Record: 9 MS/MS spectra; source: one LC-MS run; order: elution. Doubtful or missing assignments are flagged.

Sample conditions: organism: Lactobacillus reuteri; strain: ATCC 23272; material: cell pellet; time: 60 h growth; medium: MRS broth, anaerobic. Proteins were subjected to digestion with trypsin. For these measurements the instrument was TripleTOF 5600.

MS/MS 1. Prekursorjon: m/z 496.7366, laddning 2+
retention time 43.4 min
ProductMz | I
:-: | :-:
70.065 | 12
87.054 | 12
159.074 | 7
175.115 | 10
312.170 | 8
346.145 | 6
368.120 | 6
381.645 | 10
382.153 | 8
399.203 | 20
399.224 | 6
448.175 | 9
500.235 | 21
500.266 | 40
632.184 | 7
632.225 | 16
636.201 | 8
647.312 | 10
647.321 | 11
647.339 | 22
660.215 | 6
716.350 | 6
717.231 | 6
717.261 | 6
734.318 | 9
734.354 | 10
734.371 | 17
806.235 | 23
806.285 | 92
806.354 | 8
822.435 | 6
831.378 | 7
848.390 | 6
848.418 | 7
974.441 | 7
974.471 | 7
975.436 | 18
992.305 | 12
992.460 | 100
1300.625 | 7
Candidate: SGNSFTSHR 99%
Assigned peaks: 175.115 y_1 | 312.170 y_2 | 399.203 y_3 | 500.266 y_4 | 647.321 y_5 | 734.354 y_6 | 848.390 y_7 | 346.145 b_4 | 716.350 y_6-H2O | 831.378 y_7-NH3 | 87.054 immonium N

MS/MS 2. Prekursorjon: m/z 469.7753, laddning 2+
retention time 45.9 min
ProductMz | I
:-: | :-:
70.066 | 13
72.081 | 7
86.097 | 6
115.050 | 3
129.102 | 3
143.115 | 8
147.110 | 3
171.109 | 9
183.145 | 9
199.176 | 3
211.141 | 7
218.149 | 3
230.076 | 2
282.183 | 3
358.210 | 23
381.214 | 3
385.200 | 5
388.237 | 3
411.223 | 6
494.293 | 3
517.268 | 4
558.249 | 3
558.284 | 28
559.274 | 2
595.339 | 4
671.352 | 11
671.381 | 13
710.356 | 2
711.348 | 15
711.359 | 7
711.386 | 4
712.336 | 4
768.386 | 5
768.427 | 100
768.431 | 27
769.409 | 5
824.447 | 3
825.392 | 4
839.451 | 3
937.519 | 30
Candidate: VAPLAEPNK 99%
Assigned peaks: 147.110 y_1 | 358.210 y_3 | 558.284 y_5 | 671.381 y_6 | 768.427 y_7 | 839.451 y_8 | 171.109 b_2 | 129.102 y_1-H2O | 411.223 y_8-H2O^2 | 143.115 a_2 | 183.145 PL-CO internal | 211.141 PL internal | 282.183 APL internal | 70.066 immonium P | 72.081 immonium V | 86.097 immonium L/I
Likely interfering peptide: GGDDTLYAK, 2+, precursor 470.23. Ions: 115.050 b_2 | 218.149 y_2 | 230.076 b_3 | 381.214 y_3 | 494.293 y_4 | 595.339 y_5 | 710.356 y_6 | 825.392 y_7

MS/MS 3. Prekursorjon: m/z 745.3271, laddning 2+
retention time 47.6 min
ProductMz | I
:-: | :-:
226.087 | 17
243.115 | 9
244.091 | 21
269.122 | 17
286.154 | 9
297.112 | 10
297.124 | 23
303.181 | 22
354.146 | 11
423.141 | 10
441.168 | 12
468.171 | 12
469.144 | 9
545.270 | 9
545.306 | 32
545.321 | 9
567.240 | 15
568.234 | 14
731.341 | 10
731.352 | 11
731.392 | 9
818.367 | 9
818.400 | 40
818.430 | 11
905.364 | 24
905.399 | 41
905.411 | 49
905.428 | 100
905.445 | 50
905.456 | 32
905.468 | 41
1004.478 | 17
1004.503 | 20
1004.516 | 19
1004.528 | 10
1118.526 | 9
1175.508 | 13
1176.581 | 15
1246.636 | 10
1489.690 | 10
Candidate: ENAGNVSSADLEQR 99%
Assigned peaks: 303.181 y_2 | 545.306 y_4 | 731.352 y_6 | 818.400 y_7 | 905.428 y_8 | 1004.503 y_9 | 1118.526 y_10 | 1246.636 y_12 | 244.091 b_2 | 286.154 y_2-NH3 | 226.087 b_2-H2O | 297.124 b_3-H2O | 354.146 b_4-H2O | 468.171 b_5-H2O | 567.240 b_6-H2O | 568.234 b_6-NH3 | 1489.690 precursor

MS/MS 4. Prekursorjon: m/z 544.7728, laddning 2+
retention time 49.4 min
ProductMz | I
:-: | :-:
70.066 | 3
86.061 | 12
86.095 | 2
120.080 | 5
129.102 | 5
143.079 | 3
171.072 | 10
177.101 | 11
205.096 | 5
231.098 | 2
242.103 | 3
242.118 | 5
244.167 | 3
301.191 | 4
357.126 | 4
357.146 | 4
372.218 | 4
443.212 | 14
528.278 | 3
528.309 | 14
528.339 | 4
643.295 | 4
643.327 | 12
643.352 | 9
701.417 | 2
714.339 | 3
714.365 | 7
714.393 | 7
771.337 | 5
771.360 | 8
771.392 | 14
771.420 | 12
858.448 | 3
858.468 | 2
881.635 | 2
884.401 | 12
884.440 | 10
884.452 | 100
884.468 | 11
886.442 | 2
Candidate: TEEDTLGPVK 60%; other 40%
Assigned peaks: 858.448 y_8 | 231.098 b_2 | 129.102 y_1-H2O | 70.066 immonium P | 86.095 immonium L/I

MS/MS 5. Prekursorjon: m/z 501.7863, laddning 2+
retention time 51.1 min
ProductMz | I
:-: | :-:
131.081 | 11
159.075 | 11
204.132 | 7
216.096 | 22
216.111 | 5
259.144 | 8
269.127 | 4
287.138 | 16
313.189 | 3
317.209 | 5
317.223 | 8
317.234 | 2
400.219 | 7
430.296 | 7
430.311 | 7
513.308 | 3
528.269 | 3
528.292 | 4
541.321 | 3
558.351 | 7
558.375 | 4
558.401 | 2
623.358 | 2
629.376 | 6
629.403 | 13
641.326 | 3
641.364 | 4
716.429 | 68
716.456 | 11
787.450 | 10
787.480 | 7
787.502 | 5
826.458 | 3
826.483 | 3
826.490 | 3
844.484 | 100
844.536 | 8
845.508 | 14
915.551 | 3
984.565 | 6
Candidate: SAGASAQLLGK 99%
Assigned peaks: 204.132 y_2 | 317.223 y_3 | 430.296 y_4 | 558.351 y_5 | 629.403 y_6 | 716.429 y_7 | 787.480 y_8 | 844.484 y_9 | 915.551 y_10 | 159.075 b_2 | 216.096 b_3 | 287.138 b_4 | 541.321 y_5-NH3 | 826.483 y_9-H2O | 269.127 b_4-H2O | 131.081 a_2 | 259.144 a_4 | 313.189 AQL internal | 400.219 SAQL internal

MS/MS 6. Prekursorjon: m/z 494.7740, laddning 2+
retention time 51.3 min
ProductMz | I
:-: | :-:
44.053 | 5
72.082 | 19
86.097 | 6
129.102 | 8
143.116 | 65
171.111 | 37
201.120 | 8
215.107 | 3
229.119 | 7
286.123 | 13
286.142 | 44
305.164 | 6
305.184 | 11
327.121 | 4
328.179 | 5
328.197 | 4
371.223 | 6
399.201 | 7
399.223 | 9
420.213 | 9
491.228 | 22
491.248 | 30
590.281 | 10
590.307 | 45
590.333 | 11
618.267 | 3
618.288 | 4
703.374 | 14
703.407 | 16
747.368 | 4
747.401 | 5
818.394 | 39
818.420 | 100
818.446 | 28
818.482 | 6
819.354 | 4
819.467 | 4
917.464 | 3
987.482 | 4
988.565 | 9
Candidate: AVDLVADSAK 99%
Assigned peaks: 305.184 y_3 | 420.213 y_4 | 491.248 y_5 | 590.307 y_6 | 703.407 y_7 | 818.420 y_8 | 917.464 y_9 | 171.111 b_2 | 286.142 b_3 | 399.223 b_4 | 129.102 y_1-H2O | 201.120 y_2-NH3 | 143.116 a_2 | 215.107 VD internal | 229.119 DL internal | 72.082 immonium V | 86.097 immonium L/I

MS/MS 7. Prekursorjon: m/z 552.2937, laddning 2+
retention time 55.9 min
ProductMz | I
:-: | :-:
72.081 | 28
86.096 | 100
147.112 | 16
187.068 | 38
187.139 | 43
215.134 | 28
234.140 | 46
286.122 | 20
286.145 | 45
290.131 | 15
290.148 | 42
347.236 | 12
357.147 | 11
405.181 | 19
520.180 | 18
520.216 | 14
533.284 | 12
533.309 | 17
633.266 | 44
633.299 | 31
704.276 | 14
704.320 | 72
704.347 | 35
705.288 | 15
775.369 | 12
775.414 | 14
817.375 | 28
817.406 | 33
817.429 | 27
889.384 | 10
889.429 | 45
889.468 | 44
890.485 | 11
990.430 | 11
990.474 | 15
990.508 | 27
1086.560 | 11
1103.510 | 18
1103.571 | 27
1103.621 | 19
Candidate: LTNNQWLSK 99%
Assigned peaks: 147.112 y_1 | 234.140 y_2 | 347.236 y_3 | 533.309 y_4 | 775.414 y_6 | 889.468 y_7 | 990.508 y_8 | 215.134 b_2 | 187.139 a_2 | 357.147 NNQ internal | 86.096 immonium L/I | 890.485 y_7+i
Likely interfering peptide: GEVLAIDDDR, 2+, precursor 551.77. Ions: 187.068 b_2 | 286.145 b_3 | 290.148 y_2 | 405.181 y_3 | 704.320 y_6 | 817.406 y_7

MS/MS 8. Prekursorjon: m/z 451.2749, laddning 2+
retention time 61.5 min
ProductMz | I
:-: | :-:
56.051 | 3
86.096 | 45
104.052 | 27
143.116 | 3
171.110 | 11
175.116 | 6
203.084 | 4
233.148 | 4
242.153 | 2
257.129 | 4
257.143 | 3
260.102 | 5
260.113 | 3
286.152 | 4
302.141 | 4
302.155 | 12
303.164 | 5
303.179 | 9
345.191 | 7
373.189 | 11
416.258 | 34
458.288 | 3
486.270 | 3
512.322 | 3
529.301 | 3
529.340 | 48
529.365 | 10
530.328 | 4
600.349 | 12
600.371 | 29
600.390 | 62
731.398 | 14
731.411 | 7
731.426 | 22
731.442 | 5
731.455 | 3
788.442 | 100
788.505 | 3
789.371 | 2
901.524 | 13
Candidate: LGMALIQR 99%
Assigned peaks: 175.116 y_1 | 303.179 y_2 | 416.258 y_3 | 529.340 y_4 | 600.390 y_5 | 731.426 y_6 | 788.442 y_7 | 171.110 b_2 | 302.155 b_3 | 373.189 b_4 | 486.270 b_5 | 286.152 y_2-NH3 | 512.322 y_4-NH3 | 143.116 a_2 | 345.191 a_4 | 901.524 precursor | 203.084 MA internal | 242.153 IQ internal | 260.102 GMA internal | 86.096 immonium L/I | 104.052 immonium M | 303.164 b_3+i

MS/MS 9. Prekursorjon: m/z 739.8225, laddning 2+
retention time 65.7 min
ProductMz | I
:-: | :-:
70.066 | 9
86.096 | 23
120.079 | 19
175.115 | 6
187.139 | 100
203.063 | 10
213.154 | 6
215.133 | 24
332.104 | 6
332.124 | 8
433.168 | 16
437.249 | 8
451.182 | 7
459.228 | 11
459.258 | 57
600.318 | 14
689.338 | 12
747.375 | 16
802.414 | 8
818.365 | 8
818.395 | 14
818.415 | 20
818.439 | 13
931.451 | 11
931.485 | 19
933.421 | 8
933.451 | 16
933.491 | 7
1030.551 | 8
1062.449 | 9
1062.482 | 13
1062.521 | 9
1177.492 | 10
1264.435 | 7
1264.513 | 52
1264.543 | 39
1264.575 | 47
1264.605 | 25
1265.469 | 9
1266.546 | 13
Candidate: TISDEDAFYYVR 99%
Assigned peaks: 175.115 y_1 | 437.249 y_3 | 600.318 y_4 | 747.375 y_5 | 818.415 y_6 | 933.451 y_7 | 1062.482 y_8 | 1177.492 y_9 | 1264.543 y_10 | 689.338 y_11^2 | 215.133 b_2 | 187.139 a_2 | 203.063 SD internal | 332.104 SDE internal | 86.096 immonium L/I | 120.079 immonium F